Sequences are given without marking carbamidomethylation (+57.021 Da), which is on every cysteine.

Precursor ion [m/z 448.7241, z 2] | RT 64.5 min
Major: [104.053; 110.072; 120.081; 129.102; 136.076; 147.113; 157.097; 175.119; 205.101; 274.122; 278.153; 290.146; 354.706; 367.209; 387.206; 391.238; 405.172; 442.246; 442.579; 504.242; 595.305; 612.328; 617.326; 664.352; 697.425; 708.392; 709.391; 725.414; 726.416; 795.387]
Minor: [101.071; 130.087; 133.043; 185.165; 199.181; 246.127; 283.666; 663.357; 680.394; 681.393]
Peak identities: imm. M 104.053; y1-18 129.102; y1-17 130.087; imm. C(cam) 133.043; y1 147.113; a2 205.101; y2 278.153; y3 391.238; y5 664.352; y6 795.387
Possible peptides: {"TMCLIMK": "99%"}
Chemical formula: C37H69N9O10S3 | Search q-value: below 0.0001 | Protein match: Sulfide:quinone oxidoreductase, mitochondrial (Sqor, Q9R112) | Precursor neutral mass: 895.434 Da
Likely also present: QVRPMLLVDDR (3+, m/z 447.92): y1 175.119; y2 290.146; y3 405.172; y4 504.242; b5 612.328; y5 617.326; b6 725.414

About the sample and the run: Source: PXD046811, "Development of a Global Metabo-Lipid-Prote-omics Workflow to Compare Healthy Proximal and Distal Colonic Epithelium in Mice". The material is from Mus musculus. Conditions of this sample: genotype: wild type; health: healthy. Peptides were produced with trypsin as the protease. Instrument: Q Exactive HF-X, HCD.